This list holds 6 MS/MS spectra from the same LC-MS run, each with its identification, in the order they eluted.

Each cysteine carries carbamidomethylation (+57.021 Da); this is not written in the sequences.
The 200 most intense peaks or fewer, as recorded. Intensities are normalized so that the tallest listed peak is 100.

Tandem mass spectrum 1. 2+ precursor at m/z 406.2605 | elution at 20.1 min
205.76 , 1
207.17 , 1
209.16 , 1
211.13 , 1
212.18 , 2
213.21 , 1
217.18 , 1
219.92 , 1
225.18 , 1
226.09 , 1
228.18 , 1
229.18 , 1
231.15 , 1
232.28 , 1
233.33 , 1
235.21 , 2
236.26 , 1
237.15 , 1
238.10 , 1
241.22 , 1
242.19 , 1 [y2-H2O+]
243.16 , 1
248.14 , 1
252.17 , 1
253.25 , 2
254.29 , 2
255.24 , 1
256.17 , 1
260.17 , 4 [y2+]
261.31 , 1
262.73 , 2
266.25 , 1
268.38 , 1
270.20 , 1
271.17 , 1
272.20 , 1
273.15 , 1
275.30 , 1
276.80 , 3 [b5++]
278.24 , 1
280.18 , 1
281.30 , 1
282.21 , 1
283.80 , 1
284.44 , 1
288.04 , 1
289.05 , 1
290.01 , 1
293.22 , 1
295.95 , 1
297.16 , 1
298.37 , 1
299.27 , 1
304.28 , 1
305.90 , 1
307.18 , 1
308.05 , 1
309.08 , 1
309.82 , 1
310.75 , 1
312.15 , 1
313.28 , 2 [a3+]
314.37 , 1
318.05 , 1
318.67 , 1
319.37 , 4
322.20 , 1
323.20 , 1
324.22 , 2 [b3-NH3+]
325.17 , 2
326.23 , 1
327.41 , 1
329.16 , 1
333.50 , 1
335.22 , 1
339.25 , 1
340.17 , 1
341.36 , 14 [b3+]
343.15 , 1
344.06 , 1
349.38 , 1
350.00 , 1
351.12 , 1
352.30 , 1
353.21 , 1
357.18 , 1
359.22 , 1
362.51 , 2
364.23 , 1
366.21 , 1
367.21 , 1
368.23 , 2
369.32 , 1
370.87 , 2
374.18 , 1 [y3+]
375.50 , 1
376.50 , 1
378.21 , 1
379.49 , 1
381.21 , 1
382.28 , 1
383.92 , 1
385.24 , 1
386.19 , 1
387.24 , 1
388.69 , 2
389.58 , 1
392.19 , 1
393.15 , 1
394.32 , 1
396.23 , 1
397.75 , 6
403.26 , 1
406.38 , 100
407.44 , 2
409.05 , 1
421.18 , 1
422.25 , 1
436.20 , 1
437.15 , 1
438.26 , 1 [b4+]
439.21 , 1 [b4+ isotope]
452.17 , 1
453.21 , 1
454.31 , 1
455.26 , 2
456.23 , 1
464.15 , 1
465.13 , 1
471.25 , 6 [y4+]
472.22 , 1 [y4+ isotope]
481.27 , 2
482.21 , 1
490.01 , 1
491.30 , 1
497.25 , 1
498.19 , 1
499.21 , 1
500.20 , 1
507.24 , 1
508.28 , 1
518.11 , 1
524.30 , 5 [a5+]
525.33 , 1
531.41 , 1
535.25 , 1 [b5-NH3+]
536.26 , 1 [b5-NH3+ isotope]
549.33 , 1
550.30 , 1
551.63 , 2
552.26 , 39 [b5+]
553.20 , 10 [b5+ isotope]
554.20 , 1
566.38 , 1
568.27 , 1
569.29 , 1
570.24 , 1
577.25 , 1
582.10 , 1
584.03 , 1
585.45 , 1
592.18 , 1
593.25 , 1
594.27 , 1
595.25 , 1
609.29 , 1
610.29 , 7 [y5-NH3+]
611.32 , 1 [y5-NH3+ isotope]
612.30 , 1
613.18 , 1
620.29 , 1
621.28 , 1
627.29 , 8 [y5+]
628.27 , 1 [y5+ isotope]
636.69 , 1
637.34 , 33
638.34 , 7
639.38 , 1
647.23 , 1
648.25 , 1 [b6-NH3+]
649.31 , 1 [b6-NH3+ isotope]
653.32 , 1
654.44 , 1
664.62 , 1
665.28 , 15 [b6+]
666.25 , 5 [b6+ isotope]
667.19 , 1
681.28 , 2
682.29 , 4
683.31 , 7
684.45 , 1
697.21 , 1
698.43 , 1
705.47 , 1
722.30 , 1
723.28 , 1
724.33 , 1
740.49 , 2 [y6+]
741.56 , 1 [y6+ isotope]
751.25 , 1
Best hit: AIRPNLK (prob. 99%)
Intensity explained: 34%
Protein's organism: Bacillus subtilis
Order taken from the database: none

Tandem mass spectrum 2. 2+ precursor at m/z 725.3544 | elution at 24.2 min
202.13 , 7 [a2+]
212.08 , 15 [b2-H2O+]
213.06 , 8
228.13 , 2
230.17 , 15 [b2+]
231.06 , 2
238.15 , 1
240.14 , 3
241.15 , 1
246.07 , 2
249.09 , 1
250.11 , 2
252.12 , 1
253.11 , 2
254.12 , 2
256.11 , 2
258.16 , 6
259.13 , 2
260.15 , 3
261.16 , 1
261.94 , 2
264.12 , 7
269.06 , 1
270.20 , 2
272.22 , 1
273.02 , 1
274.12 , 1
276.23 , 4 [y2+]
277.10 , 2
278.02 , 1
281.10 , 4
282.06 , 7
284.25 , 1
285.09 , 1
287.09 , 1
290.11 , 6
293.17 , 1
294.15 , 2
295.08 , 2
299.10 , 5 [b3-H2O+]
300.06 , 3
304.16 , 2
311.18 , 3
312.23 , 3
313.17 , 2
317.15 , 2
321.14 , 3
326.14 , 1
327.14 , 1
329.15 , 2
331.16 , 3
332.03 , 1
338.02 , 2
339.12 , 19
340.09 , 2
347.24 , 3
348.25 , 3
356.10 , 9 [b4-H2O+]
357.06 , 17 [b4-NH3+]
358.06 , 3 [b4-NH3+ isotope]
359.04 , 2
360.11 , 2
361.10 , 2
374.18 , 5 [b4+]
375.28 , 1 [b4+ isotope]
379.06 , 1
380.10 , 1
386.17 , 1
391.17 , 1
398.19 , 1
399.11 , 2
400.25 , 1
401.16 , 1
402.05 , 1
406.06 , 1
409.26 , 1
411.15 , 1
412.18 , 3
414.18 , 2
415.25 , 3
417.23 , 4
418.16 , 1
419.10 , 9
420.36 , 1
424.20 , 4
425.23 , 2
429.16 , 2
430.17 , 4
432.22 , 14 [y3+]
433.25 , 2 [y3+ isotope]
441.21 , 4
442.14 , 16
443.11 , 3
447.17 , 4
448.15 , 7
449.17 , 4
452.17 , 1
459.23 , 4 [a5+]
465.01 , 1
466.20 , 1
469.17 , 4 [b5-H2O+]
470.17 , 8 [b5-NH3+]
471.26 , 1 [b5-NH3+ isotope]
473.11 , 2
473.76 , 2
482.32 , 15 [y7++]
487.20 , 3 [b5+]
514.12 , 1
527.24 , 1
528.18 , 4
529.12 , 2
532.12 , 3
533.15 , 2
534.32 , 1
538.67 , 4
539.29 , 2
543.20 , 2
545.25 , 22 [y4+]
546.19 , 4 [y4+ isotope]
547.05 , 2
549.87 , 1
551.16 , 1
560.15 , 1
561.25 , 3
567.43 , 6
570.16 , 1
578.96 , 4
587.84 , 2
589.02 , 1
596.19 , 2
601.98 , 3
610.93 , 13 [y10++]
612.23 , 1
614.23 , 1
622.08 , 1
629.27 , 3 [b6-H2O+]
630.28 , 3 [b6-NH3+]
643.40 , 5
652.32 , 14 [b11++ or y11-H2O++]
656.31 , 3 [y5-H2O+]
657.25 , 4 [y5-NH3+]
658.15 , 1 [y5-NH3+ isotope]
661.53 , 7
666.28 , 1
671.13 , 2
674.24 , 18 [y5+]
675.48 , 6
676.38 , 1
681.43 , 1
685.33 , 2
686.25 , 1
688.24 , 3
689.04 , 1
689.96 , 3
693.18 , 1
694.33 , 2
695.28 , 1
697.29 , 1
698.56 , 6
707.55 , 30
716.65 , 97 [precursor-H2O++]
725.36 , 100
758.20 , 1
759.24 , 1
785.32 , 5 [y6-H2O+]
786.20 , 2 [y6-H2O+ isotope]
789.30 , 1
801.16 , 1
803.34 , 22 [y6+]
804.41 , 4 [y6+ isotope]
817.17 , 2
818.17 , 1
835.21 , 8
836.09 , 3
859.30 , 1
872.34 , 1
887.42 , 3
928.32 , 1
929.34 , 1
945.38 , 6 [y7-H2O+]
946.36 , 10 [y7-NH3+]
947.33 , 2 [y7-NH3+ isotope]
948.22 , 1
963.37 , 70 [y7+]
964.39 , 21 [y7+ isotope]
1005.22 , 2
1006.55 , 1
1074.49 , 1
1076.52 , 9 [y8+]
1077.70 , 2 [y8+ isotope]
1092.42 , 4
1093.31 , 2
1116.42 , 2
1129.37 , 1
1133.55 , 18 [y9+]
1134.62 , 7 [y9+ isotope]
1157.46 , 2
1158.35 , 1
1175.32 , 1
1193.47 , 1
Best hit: QTSGICEELREK (prob. 99%)
Intensity explained: 49%
Protein's organism: Bacillus subtilis
Order taken from the database: Q1-T2, E11-K12

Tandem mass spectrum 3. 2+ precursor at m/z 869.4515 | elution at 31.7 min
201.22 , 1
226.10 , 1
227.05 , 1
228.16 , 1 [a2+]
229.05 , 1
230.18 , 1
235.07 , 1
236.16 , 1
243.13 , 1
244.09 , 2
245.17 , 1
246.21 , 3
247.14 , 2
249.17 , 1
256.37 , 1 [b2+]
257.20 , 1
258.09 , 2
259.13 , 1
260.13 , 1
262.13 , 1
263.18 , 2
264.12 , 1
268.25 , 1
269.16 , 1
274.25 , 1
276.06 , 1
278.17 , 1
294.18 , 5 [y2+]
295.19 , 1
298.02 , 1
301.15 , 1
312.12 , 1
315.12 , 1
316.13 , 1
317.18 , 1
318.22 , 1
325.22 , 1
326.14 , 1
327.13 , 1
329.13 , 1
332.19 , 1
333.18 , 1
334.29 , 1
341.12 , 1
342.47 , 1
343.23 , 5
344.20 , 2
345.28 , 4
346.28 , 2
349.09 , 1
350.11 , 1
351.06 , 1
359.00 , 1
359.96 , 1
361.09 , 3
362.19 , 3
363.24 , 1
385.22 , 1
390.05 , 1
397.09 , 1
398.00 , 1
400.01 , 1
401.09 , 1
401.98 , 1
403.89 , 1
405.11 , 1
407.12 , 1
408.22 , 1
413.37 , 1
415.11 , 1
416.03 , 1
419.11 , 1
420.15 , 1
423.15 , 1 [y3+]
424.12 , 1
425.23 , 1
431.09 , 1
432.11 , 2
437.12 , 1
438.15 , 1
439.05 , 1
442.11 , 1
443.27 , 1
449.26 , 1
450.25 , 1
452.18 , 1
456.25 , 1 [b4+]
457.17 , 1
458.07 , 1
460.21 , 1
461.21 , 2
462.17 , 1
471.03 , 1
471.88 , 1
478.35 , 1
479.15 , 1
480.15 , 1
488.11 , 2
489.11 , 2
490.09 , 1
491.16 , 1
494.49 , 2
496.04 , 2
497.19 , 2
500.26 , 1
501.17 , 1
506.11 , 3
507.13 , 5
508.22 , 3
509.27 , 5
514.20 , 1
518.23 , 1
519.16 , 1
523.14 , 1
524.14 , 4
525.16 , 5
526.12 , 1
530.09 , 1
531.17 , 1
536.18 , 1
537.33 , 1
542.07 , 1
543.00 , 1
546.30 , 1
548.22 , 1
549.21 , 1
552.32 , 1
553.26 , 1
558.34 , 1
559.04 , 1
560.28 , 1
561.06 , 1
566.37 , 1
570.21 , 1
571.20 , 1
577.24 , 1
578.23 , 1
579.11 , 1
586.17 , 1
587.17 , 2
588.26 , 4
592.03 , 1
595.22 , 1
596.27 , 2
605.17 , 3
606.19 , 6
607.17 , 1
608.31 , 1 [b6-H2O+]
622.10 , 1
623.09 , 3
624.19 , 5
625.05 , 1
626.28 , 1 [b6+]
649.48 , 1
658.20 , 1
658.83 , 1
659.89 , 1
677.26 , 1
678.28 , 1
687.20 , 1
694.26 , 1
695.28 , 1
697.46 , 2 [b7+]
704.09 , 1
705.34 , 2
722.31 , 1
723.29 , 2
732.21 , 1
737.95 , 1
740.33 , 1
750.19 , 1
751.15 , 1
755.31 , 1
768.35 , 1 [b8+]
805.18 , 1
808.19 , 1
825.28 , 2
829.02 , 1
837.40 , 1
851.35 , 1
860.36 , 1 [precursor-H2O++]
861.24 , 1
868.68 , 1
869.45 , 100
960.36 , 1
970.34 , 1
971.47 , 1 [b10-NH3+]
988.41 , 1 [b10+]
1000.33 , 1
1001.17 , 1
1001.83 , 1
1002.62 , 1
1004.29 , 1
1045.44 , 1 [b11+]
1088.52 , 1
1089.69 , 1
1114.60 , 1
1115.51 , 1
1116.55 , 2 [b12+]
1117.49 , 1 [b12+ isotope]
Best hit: RVAEGIAAGYGAQAEFK (prob. 99%)
Intensity explained: 6%
Protein's organism: Bacillus subtilis
Order taken from the database: R1-V2, A3-E4, G5-I6, G9-Y10, Q13-A14, F16-K17

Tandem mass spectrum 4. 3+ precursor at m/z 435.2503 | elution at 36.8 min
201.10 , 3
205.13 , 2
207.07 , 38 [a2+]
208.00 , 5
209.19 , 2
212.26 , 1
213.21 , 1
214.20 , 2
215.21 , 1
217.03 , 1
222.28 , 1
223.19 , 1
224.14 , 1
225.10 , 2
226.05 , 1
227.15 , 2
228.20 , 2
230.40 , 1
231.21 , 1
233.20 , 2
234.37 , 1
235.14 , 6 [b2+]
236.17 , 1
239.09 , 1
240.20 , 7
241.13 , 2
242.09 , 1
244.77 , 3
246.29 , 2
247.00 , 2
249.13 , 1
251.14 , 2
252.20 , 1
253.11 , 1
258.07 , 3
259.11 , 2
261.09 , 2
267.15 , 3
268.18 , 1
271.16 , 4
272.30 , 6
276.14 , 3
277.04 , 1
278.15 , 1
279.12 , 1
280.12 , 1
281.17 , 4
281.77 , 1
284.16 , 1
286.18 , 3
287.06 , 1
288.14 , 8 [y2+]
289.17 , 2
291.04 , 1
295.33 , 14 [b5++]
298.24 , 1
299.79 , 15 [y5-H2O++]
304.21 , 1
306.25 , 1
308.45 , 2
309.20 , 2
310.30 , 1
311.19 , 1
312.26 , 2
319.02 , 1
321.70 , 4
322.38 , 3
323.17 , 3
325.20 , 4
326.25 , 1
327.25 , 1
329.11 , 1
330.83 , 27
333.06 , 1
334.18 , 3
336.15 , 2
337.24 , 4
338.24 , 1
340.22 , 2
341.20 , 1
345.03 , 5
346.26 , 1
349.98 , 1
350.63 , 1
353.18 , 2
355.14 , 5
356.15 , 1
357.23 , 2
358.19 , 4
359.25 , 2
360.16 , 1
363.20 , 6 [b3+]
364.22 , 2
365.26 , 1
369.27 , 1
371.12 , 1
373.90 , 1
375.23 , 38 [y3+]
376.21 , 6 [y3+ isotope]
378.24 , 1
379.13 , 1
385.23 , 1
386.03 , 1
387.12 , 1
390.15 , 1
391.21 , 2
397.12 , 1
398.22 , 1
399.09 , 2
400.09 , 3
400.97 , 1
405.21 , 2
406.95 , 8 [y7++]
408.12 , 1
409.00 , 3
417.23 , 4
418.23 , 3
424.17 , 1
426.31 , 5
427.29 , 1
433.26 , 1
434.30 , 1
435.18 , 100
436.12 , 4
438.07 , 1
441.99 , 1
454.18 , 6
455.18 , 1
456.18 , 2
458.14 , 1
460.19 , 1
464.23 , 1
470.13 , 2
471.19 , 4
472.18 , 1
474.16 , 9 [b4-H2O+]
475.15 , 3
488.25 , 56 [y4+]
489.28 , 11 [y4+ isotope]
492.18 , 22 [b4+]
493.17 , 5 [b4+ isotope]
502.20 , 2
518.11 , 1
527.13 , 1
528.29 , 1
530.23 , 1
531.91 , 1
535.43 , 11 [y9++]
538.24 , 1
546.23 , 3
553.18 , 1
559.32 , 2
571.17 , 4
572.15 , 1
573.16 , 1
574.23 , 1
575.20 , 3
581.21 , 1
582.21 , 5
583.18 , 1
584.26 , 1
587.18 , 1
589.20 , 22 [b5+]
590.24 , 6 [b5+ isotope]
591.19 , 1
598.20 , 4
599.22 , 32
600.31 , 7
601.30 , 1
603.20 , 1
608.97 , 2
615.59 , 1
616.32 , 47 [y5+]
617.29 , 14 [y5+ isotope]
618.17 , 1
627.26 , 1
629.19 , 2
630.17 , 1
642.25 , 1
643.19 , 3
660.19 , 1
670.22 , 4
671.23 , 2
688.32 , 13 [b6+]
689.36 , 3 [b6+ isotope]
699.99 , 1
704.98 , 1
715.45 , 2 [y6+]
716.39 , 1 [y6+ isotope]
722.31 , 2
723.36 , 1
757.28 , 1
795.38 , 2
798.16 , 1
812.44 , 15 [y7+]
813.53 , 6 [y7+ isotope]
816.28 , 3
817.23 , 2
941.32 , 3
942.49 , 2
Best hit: SFKEPVQLSLR (prob. 99%)
Intensity explained: 44%
Protein's organism: Bacillus subtilis
Order taken from the database: S1-F2, L10-R11

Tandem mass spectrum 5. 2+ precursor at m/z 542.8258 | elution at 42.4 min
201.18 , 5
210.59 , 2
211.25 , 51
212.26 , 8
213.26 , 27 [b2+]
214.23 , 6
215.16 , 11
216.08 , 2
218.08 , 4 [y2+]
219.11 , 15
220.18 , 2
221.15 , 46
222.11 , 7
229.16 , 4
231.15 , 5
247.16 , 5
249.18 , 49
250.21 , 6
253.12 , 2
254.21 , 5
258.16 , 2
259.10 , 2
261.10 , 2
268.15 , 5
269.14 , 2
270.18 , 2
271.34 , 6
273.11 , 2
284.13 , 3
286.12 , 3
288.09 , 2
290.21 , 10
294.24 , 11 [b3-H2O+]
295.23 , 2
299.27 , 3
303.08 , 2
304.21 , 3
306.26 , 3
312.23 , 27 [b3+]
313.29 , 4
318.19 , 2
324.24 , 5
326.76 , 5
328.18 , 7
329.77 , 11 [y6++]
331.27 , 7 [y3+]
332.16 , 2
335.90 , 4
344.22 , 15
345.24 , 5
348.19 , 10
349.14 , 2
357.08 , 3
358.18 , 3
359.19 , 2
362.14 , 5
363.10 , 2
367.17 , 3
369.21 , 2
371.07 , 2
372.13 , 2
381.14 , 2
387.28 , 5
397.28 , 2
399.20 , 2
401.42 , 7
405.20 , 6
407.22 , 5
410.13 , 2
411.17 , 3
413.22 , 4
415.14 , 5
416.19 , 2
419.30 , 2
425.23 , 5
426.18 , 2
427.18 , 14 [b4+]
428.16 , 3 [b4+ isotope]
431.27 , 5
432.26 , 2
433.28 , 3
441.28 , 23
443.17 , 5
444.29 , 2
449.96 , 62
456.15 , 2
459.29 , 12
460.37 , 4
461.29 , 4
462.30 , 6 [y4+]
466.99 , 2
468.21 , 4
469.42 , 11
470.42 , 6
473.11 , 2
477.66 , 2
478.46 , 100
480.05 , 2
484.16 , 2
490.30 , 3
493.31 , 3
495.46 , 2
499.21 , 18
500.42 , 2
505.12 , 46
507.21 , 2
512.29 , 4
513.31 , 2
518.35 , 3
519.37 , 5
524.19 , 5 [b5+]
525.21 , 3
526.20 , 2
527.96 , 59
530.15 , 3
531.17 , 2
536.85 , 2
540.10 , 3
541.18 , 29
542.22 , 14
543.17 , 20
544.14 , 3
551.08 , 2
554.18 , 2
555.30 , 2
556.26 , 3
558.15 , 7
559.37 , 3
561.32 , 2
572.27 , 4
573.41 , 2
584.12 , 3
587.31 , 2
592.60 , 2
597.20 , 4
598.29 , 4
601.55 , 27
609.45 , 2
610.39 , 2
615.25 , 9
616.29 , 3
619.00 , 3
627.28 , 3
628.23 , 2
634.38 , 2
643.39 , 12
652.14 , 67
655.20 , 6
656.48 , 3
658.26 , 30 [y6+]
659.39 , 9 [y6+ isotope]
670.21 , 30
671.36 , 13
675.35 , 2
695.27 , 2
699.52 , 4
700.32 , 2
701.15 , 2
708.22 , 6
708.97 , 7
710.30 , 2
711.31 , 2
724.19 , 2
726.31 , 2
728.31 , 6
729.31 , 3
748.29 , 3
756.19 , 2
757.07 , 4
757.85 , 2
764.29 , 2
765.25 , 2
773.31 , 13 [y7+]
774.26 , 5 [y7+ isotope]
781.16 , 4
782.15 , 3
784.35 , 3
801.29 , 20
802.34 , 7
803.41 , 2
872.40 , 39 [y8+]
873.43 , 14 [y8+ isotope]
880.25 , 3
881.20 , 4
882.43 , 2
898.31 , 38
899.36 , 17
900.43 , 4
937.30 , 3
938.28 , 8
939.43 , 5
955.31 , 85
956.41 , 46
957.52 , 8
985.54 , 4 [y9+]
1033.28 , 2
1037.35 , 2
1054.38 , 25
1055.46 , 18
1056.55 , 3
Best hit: VIVDPVMIAK (prob. 90%)
Intensity explained: 13%
Protein's organism: Bacillus subtilis
Order taken from the database: A9-K10

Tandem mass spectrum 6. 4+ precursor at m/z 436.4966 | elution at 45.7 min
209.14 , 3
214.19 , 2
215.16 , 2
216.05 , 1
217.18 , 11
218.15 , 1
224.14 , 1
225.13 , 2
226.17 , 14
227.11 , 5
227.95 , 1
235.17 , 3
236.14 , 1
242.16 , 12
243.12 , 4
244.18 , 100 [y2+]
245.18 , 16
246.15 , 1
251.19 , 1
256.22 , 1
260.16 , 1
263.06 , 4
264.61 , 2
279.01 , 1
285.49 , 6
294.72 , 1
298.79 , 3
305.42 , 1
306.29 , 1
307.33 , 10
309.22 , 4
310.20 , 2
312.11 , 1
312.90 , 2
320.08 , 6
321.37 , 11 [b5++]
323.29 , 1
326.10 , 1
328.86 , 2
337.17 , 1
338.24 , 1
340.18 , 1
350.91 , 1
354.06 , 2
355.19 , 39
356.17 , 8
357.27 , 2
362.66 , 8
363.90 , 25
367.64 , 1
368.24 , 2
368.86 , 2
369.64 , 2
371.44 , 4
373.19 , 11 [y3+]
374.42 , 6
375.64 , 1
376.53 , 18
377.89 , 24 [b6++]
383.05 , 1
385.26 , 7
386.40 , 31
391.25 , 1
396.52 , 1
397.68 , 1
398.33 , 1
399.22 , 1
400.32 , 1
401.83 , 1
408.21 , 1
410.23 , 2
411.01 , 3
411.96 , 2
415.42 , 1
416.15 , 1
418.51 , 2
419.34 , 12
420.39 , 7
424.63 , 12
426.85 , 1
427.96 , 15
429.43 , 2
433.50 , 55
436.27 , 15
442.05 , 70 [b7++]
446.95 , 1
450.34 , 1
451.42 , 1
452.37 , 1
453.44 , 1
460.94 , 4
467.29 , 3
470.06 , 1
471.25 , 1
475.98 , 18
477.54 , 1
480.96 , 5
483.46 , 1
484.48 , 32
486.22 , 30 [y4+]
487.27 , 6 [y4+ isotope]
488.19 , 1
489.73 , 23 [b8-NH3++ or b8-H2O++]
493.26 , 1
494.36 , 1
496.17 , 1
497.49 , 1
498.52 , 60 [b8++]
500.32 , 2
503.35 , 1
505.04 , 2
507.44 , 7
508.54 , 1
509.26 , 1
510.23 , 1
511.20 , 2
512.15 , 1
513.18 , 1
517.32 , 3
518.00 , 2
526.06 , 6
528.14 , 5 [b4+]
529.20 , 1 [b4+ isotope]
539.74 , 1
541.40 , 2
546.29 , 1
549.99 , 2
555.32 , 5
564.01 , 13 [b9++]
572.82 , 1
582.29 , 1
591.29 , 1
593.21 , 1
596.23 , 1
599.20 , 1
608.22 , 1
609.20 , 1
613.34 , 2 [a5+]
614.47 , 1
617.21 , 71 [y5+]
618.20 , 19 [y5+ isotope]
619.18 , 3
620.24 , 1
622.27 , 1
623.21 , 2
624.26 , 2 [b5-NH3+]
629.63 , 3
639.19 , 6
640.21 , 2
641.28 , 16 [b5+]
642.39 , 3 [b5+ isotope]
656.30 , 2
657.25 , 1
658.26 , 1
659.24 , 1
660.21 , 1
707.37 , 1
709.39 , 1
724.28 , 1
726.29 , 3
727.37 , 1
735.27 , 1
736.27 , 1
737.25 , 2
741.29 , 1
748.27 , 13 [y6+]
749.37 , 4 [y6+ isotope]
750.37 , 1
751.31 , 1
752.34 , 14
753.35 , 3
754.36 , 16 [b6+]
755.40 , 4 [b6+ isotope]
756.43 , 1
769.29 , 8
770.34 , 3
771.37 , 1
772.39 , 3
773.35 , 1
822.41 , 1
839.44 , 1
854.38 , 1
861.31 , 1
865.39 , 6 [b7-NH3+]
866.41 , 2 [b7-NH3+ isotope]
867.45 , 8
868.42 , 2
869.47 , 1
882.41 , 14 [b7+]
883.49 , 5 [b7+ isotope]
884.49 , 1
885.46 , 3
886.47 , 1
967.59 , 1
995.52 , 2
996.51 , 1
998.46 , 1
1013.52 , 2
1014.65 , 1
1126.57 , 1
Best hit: KRNEILQLMMIEPK (prob. 99%)
Intensity explained: 45%
Protein's organism: Bacillus subtilis
Order taken from the database: K1-E4, P13-K14

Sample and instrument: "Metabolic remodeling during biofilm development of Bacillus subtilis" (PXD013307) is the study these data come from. Taxonomy: Bacillus subtilis subsp. subtilis NCIB 3610 = ATCC 6051 = DSM 10. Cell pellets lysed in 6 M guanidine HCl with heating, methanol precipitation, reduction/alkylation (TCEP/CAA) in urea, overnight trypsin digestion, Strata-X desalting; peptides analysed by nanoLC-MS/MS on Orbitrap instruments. Recorded for this sample: strain: NCIB 3610; material: pellicle biofilm cells; time: 28 h. Enzyme: trypsin. Fragmentation: HCD. Fragment masses are of low resolution, good to about 0.5 m/z.